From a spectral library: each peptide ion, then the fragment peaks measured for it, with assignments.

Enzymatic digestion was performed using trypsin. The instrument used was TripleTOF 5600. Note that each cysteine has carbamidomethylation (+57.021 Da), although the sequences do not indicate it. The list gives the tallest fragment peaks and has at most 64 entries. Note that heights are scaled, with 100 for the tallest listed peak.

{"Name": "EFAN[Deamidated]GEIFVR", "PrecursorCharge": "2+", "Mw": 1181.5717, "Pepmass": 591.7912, "masses": [120.080,175.119,186.087,187.074,191.120,204.097,219.145,231.113,233.164,244.093,247.145,249.123,257.162,259.108,261.163,274.185,277.119,284.088,300.153,302.098,302.151,307.116,308.103,327.131,330.145,348.158,355.120,373.138,399.166,404.228,415.173,421.253,445.162,445.176,502.190,534.311,534.340,603.238,613.229,631.223,631.242,663.380,663.407,702.401,720.347,720.404,721.390,726.310,744.306,762.328,817.417,818.411,835.381,835.407,835.431,835.454,888.439,891.374,906.431,906.443,906.465,906.490,1164.584,1182.583], "heights": [31,19,4,12,4,6,5,48,5,8,7,58,10,17,6,19,19,5,6,12,10,27,5,7,21,5,13,7,14,8,8,56,15,12,13,5,76,5,6,14,18,14,6,6,6,100,9,6,10,5,7,7,5,26,69,24,10,7,21,27,84,39,7,60], "annotation": ["F immonium","y1+","","int(AN[Deamidated])","","","int(FV-CO)","","int(IF-CO)","int(AN[Deamidated]G)","int(FV)","a2+","y2-NH3+","b2-H2O+","int(IF)","y2+","b2+","int(N[Deamidated]GE-H2O)","int(GEI)","int(N[Deamidated]GE)","","","","","b3-H2O+","b3+","","int(AN[Deamidated]GE)","","y3-NH3+","","y3+","","b4-H2O+","b5-H2O+","","y4+","","","","b6-H2O+","y5+","","y6-H2O+","","y6+","","","b7-H2O+","b7+","y7-H2O+","y7-NH3+","","","y7+","","y8-H2O+","b8-H2O+","","","y8+","","","prec+"]}
Reliability: 0.99

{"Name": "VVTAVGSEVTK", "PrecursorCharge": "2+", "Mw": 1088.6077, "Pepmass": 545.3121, "masses": [142.121,147.111,152.107,171.150,187.109,187.146,199.144,215.141,226.118,226.155,237.134,244.167,248.159,254.158,272.163,272.179,274.109,282.138,282.179,286.140,300.192,315.204,327.164,347.215,347.237,353.215,353.232,355.163,371.232,446.226,456.215,470.291,479.271,501.299,536.299,536.814,563.293,620.321,620.339,647.364,657.394,693.393,709.872,710.420,719.366,719.399,729.380,762.387,763.396,772.423,773.409,790.433,873.459,891.441,891.459,891.485,891.524,892.505,988.505,990.539,1175.629,1418.758,1418.781,1519.829], "heights": [13,9,7,35,5,14,31,9,7,7,7,23,19,18,7,11,8,6,10,6,11,12,5,5,7,7,6,7,12,7,6,8,20,5,16,8,7,43,26,11,11,10,14,9,7,47,6,7,11,13,15,32,5,15,25,74,9,9,6,5,13,6,100,7], "annotation": ["","y1+","","a2+","","","b2+","","","","","","y2+","","int(VTA)","","","","b3-H2O+","","b3+","","","","y3+","b4-H2O+","","","b4+","y9++","","b5+","","","prec-H2O++","prec-NH3++","y5+","y6+","","","","","","","","y7+","","","","y8-H2O+","y8-NH3+","y8+","y9-H2O+","","","y9+","","","","y10+","","","",""]}
Reliability: 0.99

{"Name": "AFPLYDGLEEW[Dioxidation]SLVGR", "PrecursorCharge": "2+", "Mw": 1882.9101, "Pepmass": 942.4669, "masses": [183.148,212.148,232.142,235.133,263.145,301.161,313.184,316.163,331.214,333.192,341.206,343.182,374.214,429.252,444.302,445.279,458.258,489.243,531.327,532.350,592.334,631.344,639.378,685.384,707.429,749.400,757.383,788.379,815.498,824.394,824.431,824.909,827.462,833.399,877.454,878.430,917.444,928.482,933.469,933.956,936.483,1007.451,1007.485,1007.526,1077.589,1120.589,1135.508,1177.603,1292.599,1292.651,1353.600,1413.819,1413.906,1440.641,1455.678,1455.733,1456.663,1528.756,1553.739,1568.745,1568.784,1665.837,1882.708,2367.247], "heights": [6,5,7,4,6,5,4,9,15,4,5,4,9,5,5,5,8,17,27,4,5,7,5,11,18,12,6,5,12,11,5,7,9,45,7,11,7,7,11,11,9,8,12,7,6,6,9,18,19,21,9,8,7,9,29,8,11,4,10,7,5,100,9,10], "annotation": ["","","y2+","","","","","b3+","y3+","","","","int(PLY)","b4+","y4+","","","int(PLYD)","y5+","","b5+","","","","","y6+","","","","y14-H2O++","","y14-NH3++","","y14++","b8+","y7+","","","prec-H2O++","prec-NH3++","","","y8+","","","y9+","b10+","y10+","y11+","","b11+","","","b12+","y12+","","y12+ 13C","","b13+","y13+","","y14+","",""]}
Reliability: 0.90

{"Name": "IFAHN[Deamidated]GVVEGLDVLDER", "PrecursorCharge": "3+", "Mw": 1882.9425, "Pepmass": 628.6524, "masses": [110.070,120.079,143.117,175.116,187.106,215.100,229.117,233.163,261.157,286.143,287.138,304.160,374.212,397.172,415.185,419.185,441.261,445.239,445.253,469.255,532.273,533.287,584.277,592.299,592.319,613.311,631.337,631.358,641.298,673.353,705.405,706.395,712.371,712.378,726.352,740.351,740.379,746.366,746.411,801.418,807.441,811.428,811.454,839.415,839.446,855.403,859.451,898.455,916.442,916.476,922.491,968.480,1025.491,1025.527,1045.515,1045.545,1110.598,1138.588,1177.511,1253.602,1273.593,1352.691,1465.766,1865.926], "heights": [6,6,5,11,4,4,7,5,4,13,6,61,8,7,5,27,7,5,16,7,53,5,4,6,38,5,43,11,6,5,7,4,4,8,6,10,30,100,4,4,4,4,5,15,30,7,12,4,12,31,4,22,42,17,11,5,5,10,6,9,7,8,6,6], "annotation": ["H immonium","F immonium","","y1+","int(DV-CO)","int(DV)","int(VE)","a2+","b2+","y2-H2O+","y2-NH3+","y2+","","","int(EGLD)","y3+","a4+","","","b4+","y4+","","b5+","","","y5-H2O+","y5+","","b6+","","","","","a7+","","","b7+","y6+","","","","","a8+","","b8+","b16++","y7+","y8-H2O+","","y8+","","b9+","b10+","","y9+","","a11+","b11+","","b12+","","b13+","b14+",""]}
Reliability: 0.98